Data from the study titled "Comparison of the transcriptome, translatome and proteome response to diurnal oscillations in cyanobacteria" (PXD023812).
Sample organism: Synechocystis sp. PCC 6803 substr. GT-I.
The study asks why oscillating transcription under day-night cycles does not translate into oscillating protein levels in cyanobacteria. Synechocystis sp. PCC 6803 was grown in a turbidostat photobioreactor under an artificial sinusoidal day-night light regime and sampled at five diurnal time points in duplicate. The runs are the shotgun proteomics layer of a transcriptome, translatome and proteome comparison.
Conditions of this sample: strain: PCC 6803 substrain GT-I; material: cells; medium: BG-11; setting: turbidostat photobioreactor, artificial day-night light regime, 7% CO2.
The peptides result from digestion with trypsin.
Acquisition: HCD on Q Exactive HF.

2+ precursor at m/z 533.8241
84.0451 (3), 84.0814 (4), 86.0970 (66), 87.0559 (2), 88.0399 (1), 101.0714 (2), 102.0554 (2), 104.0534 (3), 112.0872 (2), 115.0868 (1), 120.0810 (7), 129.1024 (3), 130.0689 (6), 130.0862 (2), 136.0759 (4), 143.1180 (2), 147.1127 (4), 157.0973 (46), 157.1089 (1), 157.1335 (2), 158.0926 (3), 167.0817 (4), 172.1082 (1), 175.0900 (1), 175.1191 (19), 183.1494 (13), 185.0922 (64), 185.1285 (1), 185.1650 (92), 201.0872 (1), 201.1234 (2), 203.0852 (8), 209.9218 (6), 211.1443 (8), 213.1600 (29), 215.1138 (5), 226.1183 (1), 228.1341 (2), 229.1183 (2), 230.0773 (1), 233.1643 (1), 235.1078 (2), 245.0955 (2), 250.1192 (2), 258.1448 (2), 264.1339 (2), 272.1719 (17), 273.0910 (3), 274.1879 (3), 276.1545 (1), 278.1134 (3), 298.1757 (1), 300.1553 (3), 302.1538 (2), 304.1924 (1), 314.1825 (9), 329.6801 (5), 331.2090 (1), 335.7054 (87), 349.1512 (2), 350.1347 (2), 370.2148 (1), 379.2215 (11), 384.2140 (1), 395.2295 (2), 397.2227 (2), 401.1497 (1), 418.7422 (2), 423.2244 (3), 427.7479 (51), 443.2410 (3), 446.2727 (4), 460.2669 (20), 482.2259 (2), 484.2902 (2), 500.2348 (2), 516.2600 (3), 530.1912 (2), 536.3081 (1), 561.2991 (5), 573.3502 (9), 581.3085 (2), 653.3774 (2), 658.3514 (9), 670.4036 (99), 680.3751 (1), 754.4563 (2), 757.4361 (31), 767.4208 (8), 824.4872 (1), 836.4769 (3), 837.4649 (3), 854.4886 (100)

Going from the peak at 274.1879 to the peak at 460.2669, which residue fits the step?
The residue matching the gap of 186.0790 is tryptophan (W), residue mass 186.0793.

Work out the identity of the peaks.
175.1191 = y1 | 274.1879 = y2 | 460.2669 = y3 | 573.3502 = y4 | 670.4036 = y5 | 335.7054 = y5^2 | 757.4361 = y6 | 379.2215 = y6^2 | 854.4886 = y7 | 427.7479 = y7^2 | 484.2902 = y8^2 | 213.1600 = b2 | 157.1089 = y1-H2O | 158.0926 = y1-NH3 | 443.2410 = y3-NH3 | 653.3774 = y5-NH3 | 370.2148 = y6-H2O^2 | 836.4769 = y7-H2O | 837.4649 = y7-NH3 | 418.7422 = y7-H2O^2 | 185.1650 = a2 | 157.0973 = internal PS-CO | 167.0817 = internal PS-H2O | 183.1494 = internal LP-CO | 185.0922 = internal PS | 211.1443 = internal LP | 298.1757 = internal LPS | 395.2295 = internal LPSP | 397.2227 = internal PIW | 581.3085 = internal PSPIW | 680.3751 = internal PSPIWV | 86.0970 = imm L/I | 112.0872 = imm R-NH3

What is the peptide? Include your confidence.
VLPSPIWVR (prob. 0.99)

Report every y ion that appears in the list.
y1, y2, y3, y4, y5, y6, y7 and y8.